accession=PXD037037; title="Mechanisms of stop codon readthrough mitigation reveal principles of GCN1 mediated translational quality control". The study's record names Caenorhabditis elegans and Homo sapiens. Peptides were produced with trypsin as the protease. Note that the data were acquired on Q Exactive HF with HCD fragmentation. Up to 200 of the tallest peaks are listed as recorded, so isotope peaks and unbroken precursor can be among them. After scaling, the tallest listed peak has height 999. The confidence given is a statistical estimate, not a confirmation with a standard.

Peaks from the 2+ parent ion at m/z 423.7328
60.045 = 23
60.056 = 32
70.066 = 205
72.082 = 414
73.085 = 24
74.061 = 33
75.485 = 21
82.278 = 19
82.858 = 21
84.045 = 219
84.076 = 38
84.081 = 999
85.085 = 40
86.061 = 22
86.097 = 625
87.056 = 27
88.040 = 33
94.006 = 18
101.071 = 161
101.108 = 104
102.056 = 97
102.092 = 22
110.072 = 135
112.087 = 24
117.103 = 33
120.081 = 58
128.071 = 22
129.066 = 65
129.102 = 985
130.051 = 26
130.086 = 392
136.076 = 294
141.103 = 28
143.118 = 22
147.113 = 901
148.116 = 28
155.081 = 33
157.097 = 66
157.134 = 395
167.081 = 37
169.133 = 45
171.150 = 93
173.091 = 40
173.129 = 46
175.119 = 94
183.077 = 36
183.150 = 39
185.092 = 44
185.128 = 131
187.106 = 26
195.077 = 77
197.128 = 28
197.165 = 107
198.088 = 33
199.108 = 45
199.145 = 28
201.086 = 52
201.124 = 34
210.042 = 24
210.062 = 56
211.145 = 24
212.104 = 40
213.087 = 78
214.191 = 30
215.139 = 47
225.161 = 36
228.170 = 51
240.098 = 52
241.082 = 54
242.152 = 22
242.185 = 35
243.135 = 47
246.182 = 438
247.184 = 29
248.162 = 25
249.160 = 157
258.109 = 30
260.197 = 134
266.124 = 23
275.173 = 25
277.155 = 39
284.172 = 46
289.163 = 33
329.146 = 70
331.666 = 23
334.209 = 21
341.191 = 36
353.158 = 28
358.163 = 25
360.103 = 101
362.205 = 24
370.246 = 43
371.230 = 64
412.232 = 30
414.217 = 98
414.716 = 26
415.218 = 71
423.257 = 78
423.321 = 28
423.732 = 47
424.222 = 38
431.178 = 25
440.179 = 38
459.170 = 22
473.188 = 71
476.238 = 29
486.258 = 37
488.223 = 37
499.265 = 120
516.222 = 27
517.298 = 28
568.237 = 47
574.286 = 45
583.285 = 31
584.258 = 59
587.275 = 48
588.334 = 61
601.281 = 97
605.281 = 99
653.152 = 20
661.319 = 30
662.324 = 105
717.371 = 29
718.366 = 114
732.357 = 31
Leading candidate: KIEDDVK (likely, 80%); or KLEDDVK (unlikely, 20%)
I/L variants: identical fragment masses.
Peak labels, assuming the first: 147.113 y1, 246.182 y2, 476.238 y4, 605.281 y5, 718.366 y6, 242.185 b2, 371.230 b3, 486.258 b4, 601.281 b5, 129.102 y1-H2O, 130.086 y1-NH3, 228.170 y2-H2O, 587.275 y5-H2O, 225.161 b2-NH3, 583.285 b5-H2O, 584.258 b5-NH3, 101.108 a1, 214.191 a2, 423.732 precursor^2+, 358.163 IED internal, 360.103 EDD internal, 473.188 IEDD internal, 72.082 immonium V, 84.045 immonium E-H2O, 84.081 immonium K-NH3, 86.097 immonium L/I, 88.040 immonium D, 102.056 immonium E, 73.085 immonium V isotope, 85.085 immonium K-NH3 isotope, 148.116 y1 isotope, 247.184 y2 isotope